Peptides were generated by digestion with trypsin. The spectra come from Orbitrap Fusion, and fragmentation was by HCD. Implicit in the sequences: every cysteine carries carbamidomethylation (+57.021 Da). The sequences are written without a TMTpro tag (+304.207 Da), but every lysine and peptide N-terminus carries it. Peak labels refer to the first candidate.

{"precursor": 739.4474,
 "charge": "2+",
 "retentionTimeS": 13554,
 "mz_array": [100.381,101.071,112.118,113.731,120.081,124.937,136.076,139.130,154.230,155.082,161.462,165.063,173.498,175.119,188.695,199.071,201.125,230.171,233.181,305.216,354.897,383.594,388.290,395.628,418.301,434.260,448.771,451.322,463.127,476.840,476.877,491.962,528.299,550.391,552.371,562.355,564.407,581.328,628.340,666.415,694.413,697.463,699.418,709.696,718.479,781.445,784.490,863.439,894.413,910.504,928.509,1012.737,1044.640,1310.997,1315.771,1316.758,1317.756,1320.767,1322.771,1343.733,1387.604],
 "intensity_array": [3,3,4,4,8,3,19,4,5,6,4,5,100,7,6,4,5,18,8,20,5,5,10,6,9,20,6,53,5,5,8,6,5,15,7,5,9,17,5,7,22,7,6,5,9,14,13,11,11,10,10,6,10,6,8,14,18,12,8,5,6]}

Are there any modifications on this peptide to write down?
No modification to report.

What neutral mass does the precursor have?
First m/z − 1.00728, then × 2: 1476.880 Da.

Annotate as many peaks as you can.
[(451.32, "y1"), (550.39, "y2"), (697.46, "y3"), (784.49, "y4"), (1044.64, "y6"), (434.26, "b1"), (581.33, "b2"), (694.41, "b3"), (781.45, "b4"), (928.51, "b5"), (910.50, "b5-H2O"), (666.42, "a3"), (120.08, "immonium F"), (305.22, "intact tag")]

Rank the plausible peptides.
EFISFVK, 99%

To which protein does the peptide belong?
NPC intracellular cholesterol transporter 1 (Npc1, O35604), residues 586 to 592.

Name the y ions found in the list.
y1, y2, y3, y4 and y6.

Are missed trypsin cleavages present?
No, none.